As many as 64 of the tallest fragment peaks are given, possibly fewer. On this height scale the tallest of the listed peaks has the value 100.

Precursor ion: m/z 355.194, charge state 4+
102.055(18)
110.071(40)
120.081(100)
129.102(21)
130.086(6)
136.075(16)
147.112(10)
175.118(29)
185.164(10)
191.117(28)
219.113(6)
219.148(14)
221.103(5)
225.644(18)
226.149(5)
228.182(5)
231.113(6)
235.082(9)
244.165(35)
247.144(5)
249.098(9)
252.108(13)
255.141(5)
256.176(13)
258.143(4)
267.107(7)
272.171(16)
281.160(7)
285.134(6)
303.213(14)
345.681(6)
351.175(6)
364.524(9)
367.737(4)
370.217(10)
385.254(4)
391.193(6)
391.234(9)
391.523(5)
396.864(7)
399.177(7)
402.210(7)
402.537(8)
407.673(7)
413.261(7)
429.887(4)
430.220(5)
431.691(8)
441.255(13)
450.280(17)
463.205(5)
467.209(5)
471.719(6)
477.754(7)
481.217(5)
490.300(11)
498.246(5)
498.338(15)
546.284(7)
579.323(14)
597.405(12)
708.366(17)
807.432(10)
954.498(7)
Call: LVNHFVEEFKR (confidence 99%)
Chemical formula: C66H100N18O17
Theoretical neutral mass: 1416.7514 Da
Matched intensity: 52%
Cleavages seen: 9 of 10
Source protein: Heat shock 70 kDa protein 1A (HSPA1A, P0DMV8)
Position in protein: 237-247
Measured neutral mass: 1416.747 Da
Assignments:
* 102.055 = immonium E
* 110.071 = immonium H
* 120.081 = immonium F
* 175.118 = y1
* 185.164 = a2
* 219.148 = FV-CO internal
* 225.644 = y3²⁺
* 247.144 = FV internal
* 252.108 = NH internal
* 281.160 = y4-H2O²⁺
* 285.134 = HF internal
* 303.213 = y2
* 345.681 = y5-H2O²⁺
* 351.175 = VNH internal
* 364.524 = y8³⁺
* 399.177 = NHF internal
* 402.537 = y9³⁺
* 450.280 = y3
* 477.754 = y7²⁺
* 498.246 = VNHF internal
* 546.284 = y8²⁺
* 579.323 = y4
* 708.366 = y5
* 807.432 = y6
* 954.498 = y7

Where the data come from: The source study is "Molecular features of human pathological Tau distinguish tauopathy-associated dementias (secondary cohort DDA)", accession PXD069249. Taxon: Homo sapiens. Peptides were produced with trypsin as the protease. MS/MS on Q Exactive HF, fragmentation by HCD.